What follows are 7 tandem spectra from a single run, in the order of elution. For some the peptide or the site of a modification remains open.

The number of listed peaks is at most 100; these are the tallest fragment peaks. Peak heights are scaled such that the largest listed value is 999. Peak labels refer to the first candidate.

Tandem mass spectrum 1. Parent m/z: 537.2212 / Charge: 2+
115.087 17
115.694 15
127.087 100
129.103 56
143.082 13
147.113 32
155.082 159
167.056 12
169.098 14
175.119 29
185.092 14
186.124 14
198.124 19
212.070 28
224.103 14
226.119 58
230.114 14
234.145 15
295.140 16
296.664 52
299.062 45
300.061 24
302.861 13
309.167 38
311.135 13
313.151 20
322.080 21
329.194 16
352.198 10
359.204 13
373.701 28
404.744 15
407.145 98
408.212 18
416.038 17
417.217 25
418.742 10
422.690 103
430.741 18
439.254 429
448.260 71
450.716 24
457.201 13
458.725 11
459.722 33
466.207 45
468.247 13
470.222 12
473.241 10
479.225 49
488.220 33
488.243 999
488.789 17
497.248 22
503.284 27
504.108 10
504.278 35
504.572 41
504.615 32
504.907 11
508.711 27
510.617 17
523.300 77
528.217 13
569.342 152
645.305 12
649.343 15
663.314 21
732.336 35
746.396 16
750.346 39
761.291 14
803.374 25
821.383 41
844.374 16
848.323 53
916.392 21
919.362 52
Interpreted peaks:
- 147.113: y1
- 234.145: y2
- 761.291: y6
- 848.323: y7
- 919.362: y8
- 508.711: y9++
- 155.082: b2
- 226.119: b3
- 313.151: b4
- 129.103: y1-H2O
- 503.284: y5-H3PO4
- 663.314: y6-H3PO4
- 750.346: y7-H3PO4
- 821.383: y8-H3PO4
- 459.722: y9-H3PO4++
- 295.140: b4-H2O
- 127.087: a2
- 198.124: a3
- 528.217: parent-H2O++
Call: GPASC[Carbamidomethyl]SS[Phospho]LSK, possible, 55% or GPASC[Carbamidomethyl]S[Phospho]SLSK, possible, 40% or GPASC[Carbamidomethyl]SSLS[Phospho]K, unlikely, 5%
Too few site-determining ions to place the modification firmly.
From protein: Rho guanine nucleotide exchange factor 6 (ARHGEF6, Q15052)
Location: 549-558

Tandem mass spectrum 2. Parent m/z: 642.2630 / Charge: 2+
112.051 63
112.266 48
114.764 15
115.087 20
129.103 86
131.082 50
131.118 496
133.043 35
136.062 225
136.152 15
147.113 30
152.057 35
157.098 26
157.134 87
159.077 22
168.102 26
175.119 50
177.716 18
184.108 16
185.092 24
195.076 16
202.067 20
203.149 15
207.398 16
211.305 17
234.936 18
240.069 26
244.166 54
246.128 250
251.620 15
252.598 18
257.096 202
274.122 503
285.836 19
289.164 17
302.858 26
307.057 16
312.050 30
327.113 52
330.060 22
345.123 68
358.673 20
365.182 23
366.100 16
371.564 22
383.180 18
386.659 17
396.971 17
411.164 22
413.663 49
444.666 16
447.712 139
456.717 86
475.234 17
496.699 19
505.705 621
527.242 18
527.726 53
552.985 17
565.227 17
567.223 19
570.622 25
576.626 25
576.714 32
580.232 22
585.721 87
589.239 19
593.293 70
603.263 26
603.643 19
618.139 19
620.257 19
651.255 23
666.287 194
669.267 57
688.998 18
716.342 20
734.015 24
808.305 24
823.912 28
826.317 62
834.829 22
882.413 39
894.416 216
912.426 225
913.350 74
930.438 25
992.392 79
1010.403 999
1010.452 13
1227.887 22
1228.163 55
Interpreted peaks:
- 147.113: y1
- 244.166: y2
- 411.164: y3
- 666.287: y6
- 826.317: y7
- 413.663: y7++
- 913.350: y8
- 1010.403: y9
- 505.705: y9++
- 585.721: y10++
- 274.122: b2
- 129.103: y1-H2O
- 808.305: y7-H2O
- 912.426: y9-H3PO4
- 992.392: y9-H2O
- 456.717: y9-H3PO4++
- 496.699: y9-H2O++
- 576.714: y10-H2O++
- 246.128: a2
- 131.082: internal AS-CO
- 157.098: internal PS-CO
- 159.077: internal AS
- 185.092: internal PS
- 327.113: internal C[Carbamidomethyl]PS-H2O
- 345.123: internal C[Carbamidomethyl]PS
- 133.043: C(cam) immonium
Call: LC[Carbamidomethyl]PSC[Carbamidomethyl]PASS[Phospho]PK, confident, 98%
Modified residues: carbamidomethylation on C2, carbamidomethylation on C5 and phosphorylation on S9
Calculated monoisotopic mass: 1282.5087 Da
Matched intensity: 57%
Cleavages seen: 8 of 10
From protein: Insulin receptor substrate 2 (IRS2, Q9Y4H2)
Location: 612-622
Residues the ladder does not order: P6-S8

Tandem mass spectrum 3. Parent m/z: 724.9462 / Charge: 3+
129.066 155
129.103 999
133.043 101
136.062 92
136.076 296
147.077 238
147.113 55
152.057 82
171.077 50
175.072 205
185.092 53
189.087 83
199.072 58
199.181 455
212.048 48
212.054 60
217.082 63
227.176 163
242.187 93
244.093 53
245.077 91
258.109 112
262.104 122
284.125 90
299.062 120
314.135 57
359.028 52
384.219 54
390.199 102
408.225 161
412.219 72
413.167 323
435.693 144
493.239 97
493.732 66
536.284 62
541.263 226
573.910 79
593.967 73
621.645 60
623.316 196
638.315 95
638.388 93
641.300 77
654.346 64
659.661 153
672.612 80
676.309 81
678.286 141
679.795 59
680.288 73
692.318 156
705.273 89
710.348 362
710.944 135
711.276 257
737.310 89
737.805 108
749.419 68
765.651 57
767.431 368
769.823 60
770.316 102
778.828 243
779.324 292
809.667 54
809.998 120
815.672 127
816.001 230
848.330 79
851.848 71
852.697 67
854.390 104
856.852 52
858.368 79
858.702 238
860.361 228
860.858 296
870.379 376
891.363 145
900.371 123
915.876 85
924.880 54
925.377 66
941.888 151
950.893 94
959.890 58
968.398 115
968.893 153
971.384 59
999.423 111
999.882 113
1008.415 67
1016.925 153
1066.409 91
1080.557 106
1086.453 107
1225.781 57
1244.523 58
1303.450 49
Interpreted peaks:
- 147.113: y1
- 408.225: y4
- 536.284: y5
- 623.316: y6
- 710.348: y7
- 870.379: y8
- 435.693: y8++
- 999.423: y9
- 1086.453: y10
- 1244.523: y12
- 999.882: y18++
- 175.072: b2
- 1303.450: b12
- 129.103: y1-H2O
- 856.852: y16-H3PO4++
- 900.371: y17-H3PO4++
- 950.893: y18-H3PO4++
- 258.109: b3-H2O
- 147.077: a2
- 133.043: C(cam) immonium
Call: SSTSS[Phospho]DHFSASEC[Carbamidomethyl]SSQGGFK, likely, 65% or SSTSSDHFS[Phospho]ASEC[Carbamidomethyl]SSQGGFK, unlikely, 25% or SSTS[Phospho]SDHFSASEC[Carbamidomethyl]SSQGGFK, unlikely, 5%
Too few site-determining ions to place the modification firmly.
From protein: Protocadherin-9 (PCDH9, Q9HC56)
Location: 984-1003

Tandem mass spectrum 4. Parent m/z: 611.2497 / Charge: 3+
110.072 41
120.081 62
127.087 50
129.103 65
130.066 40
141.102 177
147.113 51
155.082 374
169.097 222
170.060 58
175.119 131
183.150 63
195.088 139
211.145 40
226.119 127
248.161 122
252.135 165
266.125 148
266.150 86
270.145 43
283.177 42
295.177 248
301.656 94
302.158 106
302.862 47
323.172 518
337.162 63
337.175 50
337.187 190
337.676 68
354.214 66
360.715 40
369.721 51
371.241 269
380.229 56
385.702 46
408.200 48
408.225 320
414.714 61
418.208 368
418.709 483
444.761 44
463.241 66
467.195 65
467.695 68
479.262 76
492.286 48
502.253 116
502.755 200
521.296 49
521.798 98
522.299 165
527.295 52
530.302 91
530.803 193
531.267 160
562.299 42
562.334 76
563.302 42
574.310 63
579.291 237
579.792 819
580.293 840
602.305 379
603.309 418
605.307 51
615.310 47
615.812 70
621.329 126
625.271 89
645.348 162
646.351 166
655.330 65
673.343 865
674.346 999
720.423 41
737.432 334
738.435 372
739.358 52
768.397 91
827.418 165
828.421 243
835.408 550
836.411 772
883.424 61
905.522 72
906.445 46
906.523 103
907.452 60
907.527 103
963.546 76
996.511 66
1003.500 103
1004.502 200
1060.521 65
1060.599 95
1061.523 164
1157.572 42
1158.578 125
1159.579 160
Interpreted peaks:
- 147.113: y1
- 248.161: y2
- 492.286: y4
- 621.329: y5
- 768.397: y6
- 883.424: y7
- 129.103: y1-H2O
- 110.072: H immonium
- 120.081: F immonium
Call: S[Phospho]QHSSGNGNDFEMITK, unlikely, 35% or SQHS[Phospho]SGNGNDFEMITK, unlikely, 30% or SQHSS[Phospho]GNGNDFEMITK, unlikely, 20%
Too few site-determining ions to place the modification firmly.
From protein: Translocation protein SEC62 (SEC62, Q99442)
Location: 353-368

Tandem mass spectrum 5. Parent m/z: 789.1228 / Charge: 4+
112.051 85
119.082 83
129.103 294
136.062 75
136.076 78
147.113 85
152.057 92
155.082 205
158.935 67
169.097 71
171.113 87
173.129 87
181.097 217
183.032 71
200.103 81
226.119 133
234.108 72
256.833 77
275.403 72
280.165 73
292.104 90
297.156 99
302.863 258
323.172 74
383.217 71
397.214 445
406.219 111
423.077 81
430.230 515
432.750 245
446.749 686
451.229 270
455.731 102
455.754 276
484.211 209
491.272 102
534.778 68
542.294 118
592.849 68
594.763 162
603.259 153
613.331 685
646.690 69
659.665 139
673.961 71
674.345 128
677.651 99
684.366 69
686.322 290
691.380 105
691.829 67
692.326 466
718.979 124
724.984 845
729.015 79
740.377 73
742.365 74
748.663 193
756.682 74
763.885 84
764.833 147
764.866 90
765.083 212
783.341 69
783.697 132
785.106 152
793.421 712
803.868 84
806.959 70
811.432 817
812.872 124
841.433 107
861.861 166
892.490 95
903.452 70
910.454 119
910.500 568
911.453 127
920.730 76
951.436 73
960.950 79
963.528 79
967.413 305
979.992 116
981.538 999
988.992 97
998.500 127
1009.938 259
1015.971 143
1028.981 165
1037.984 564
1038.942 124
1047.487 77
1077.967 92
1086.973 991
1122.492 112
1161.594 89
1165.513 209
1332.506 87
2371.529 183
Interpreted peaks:
- 147.113: y1
- 430.230: y4
- 967.413: y9
- 484.211: y9++
- 1165.513: y11
- 1332.506: y12
- 861.861: y16++
- 1009.938: y19++
- 1086.973: y21++
- 724.984: y21+++
- 1122.492: y22++
- 748.663: y22+++
- 542.294: b6
- 613.331: b7
- 811.432: b9
- 406.219: b9++
- 910.500: b10
- 455.754: b10++
- 981.538: b11
- 491.272: b11++
- 793.421: b18++
- 129.103: y1-H2O
- 812.872: y16-H3PO4++
- 960.950: y19-H3PO4++
- 1037.984: y21-H3PO4++
- 1077.967: y21-H2O++
- 397.214: b9-H2O++
- 892.490: b10-H2O
- 446.749: b10-H2O++
- 963.528: b11-H2O
- 155.082: internal PG
- 169.097: internal AP
- 171.113: internal VA
- 200.103: internal AQ
- 226.119: internal QP
- 297.156: internal PAQ
- 323.172: internal APGP
- 451.229: internal PGPAQ
Call: KAEAAAAPTVAPGPAQPGHVS[Phospho]PTPATTS[Phospho]PGEK, possible, 60% or KAEAAAAPTVAPGPAQPGHVS[Phospho]PTPAT[Phospho]TSPGEK, unlikely, 15% or KAEAAAAPTVAPGPAQPGHVS[Phospho]PTPATT[Phospho]SPGEK, unlikely, 10%
Too few site-determining ions to place the modification firmly.
From protein: Numb-like protein (NUMBL, Q9Y6R0)
Location: 243-274

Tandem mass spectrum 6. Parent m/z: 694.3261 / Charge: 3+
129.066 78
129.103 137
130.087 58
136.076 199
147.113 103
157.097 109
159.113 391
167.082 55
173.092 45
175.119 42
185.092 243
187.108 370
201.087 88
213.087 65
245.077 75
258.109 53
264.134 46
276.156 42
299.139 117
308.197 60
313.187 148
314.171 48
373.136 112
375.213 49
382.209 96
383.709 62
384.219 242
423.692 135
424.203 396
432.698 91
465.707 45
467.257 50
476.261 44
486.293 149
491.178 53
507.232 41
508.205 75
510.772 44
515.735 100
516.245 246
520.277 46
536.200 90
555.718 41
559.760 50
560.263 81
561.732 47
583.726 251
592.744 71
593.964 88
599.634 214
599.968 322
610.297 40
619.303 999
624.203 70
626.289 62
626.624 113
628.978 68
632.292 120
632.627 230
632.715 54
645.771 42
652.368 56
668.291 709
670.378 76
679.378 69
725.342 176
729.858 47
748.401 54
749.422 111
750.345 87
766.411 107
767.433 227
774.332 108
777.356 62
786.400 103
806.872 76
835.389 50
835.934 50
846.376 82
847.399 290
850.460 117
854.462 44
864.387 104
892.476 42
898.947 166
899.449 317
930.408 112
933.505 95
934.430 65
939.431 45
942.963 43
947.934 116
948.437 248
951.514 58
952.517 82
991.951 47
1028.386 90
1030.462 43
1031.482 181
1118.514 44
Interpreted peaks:
- 147.113: y1
- 276.156: y2
- 486.293: y4
- 750.345: y6
- 847.399: y7
- 424.203: y7++
- 934.430: y8
- 1031.482: y9
- 516.245: y9++
- 1118.514: y10
- 559.760: y10++
- 947.934: y17++
- 632.292: y17+++
- 187.108: b2
- 129.103: y1-H2O
- 130.087: y1-NH3
- 652.368: y6-H3PO4
- 749.422: y7-H3PO4
- 375.213: y7-H3PO4++
- 933.505: y9-H3PO4
- 467.257: y9-H3PO4++
- 510.772: y10-H3PO4++
- 898.947: y17-H3PO4++
- 952.517: b10-H3PO4
- 159.113: a2
- 313.187: internal PSK
- 632.627: y17+++ isotope
- 899.449: y17-H3PO4++ isotope
- 948.437: y17++ isotope
Call: VSPSKS[Phospho]PSLSPSPPS[Phospho]PLEK, possible, 50% or VSPSKSPS[Phospho]LSPSPPS[Phospho]PLEK, unlikely, 20% or VSPSKS[Phospho]PSLSPS[Phospho]PPSPLEK, unlikely, 15% or VSPSKSPS[Phospho]LSPS[Phospho]PPSPLEK, unlikely, 5%
Too few site-determining ions to place the modification firmly.
From protein: Microtubule-associated protein 1B (MAP1B, P46821)
Location: 1251-1269

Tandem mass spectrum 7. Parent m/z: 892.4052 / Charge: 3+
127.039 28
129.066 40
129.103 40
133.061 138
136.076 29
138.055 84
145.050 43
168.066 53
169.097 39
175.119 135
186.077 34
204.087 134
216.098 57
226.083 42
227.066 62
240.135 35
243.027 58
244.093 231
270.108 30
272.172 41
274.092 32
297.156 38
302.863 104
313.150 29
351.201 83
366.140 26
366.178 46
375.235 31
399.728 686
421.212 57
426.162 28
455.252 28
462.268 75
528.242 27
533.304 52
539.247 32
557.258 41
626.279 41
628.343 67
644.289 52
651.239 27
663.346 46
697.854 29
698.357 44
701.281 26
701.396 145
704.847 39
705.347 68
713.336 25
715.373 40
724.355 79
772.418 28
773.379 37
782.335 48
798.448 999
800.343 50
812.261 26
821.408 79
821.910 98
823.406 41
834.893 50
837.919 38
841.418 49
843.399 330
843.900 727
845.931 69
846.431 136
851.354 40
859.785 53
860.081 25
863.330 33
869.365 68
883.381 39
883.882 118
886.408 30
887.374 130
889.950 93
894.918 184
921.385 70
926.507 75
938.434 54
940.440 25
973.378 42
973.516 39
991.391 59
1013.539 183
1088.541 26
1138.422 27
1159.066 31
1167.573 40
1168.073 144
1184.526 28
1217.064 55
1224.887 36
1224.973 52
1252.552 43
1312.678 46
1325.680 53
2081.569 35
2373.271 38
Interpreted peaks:
- 175.119: y1
- 375.235: y3
- 462.268: y4
- 533.304: y5
- 701.396: y7
- 351.201: y7++
- 798.448: y8
- 399.728: y8++
- 926.507: y9
- 1013.539: y10
- 1325.680: y13
- 663.346: y13++
- 894.918: y17++
- 938.434: y18++
- 244.093: b2
- 800.343: b8
- 887.374: b9
- 697.854: y14-H3PO4++
- 845.931: y17-H3PO4++
- 1167.573: y24-H3PO4++
- 226.083: b2-H2O
- 227.066: b2-NH3
- 782.335: b8-H2O
- 869.365: b9-H2O
- 1252.552: b13-H3PO4
- 216.098: a2
- 313.150: a3
- 886.408: parent-H2O+++
- 169.097: internal PA
- 240.135: internal PAA
- 270.108: internal PDG
- 297.156: internal PAQ
- 528.242: internal PSQSQ
- 557.258: internal PDGSSL
- 698.357: y14-H3PO4++ isotope
- 846.431: y17-H3PO4++ isotope
Call: DQPDGSSLSPAQS[Phospho]PSQSQPPAASSLR, confident, 99%
Modified residues: phosphorylation on S13
Calculated monoisotopic mass: 2674.1872 Da
Matched intensity: 50%
Cleavages seen: 12 of 25
From protein: Myosin phosphatase Rho-interacting protein (MPRIP, Q6WCQ1)
Location: 212-237
Residues the ladder does not order: D1-Q2, P3-L8, P10-S13, P14-Q16, P20-A21, S24-L25

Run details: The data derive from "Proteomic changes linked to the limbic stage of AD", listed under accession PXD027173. Derived from Homo sapiens. Postmortem brain regions affected in the limbic stage of Alzheimer's disease (Braak III-IV) were compared with control brains by global proteomics, acetylation stoichiometry and phosphoproteomics. The regions are total hippocampus, CA1, entorhinal cortex and perirhinal cortex. Only 7 runs are deposited here, all from Alzheimer's disease tissue, mostly phosphoproteome runs. The sample: material: brain tissue, entorhinal cortex; clinical group: Alzheimer's disease (Braak stage III-IV); extract: Fe(III)-IMAC phosphopeptide enrichment. Proteolysis: trypsin. Acquired on Q Exactive HF with HCD.